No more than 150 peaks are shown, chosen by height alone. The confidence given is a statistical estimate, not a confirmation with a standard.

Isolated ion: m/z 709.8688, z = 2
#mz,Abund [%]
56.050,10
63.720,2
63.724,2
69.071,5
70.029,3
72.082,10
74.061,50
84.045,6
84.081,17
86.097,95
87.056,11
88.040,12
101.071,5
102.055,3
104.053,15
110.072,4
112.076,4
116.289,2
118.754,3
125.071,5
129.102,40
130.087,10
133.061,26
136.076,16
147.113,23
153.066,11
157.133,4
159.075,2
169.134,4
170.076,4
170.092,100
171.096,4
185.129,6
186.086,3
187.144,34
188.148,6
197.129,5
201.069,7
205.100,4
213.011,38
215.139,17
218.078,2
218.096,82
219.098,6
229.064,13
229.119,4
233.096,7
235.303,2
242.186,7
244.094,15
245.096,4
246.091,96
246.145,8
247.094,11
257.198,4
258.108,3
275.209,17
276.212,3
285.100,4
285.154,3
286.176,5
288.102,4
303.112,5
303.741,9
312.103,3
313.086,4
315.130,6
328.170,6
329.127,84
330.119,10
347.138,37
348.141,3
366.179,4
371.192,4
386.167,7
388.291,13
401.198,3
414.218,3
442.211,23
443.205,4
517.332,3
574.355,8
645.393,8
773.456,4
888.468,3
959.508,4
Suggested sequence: NMTIADQAGEIKK (prob. 99%)
PTMs: none
Chemical formula: C59H103N17O21S
Precursor mass error: -0.3 ppm
Intensity explained: 71%
Cleavages seen: 10 of 12
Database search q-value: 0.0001
Residues whose order the peaks leave open: N1-M2, A5-D6
Fragment matches: 147.113: y1, 275.209: y2, 388.291: y3, 517.332: y4, 574.355: y5, 645.393: y6, 773.456: y7, 959.508: y9, 246.091: b2, 347.138: b3, 129.102: y1-H2O, 130.087: y1-NH3, 257.198: y2-H2O, 229.064: b2-NH3, 329.127: b3-H2O, 442.211: b4-H2O, 87.056: a1, 218.096: a2, 157.133: int IA-CO, 185.129: int IA, 187.144: int TI-CO, 197.129: int TI-H2O, 205.100: int MT-CO, 215.139: int TI, 233.096: int MT, 242.186: int IK, 244.094: int DQ, 258.108: int AGE, 286.176: int TIA, 315.130: int ADQ, 371.192: int AGEI, 386.167: int ADQA, 74.061: T immonium, 84.045: E-H2O immonium, 84.081: K-NH3 immonium, 86.097: L/I immonium, 88.040: D immonium, 101.071: Q immonium, 102.055: E immonium, 104.053: M immonium, 188.148: int TI-CO M+1, 219.098: a2 M+1, 245.096: int DQ M+1, 247.094: b2 M+1, 276.212: y2 M+1, 348.141: b3 M+1

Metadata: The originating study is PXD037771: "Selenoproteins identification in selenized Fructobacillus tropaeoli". The sample analysed here came from Fructobacillus tropaeoli. The sample: strain: CRL 2034; material: cell-free extract; medium: MRSf; time: 24 h growth; extract: size-exclusion chromatography selenium peak fraction, trypsin digest. The enzyme used for digestion was trypsin. MS/MS on Q Exactive HF, fragmentation by HCD.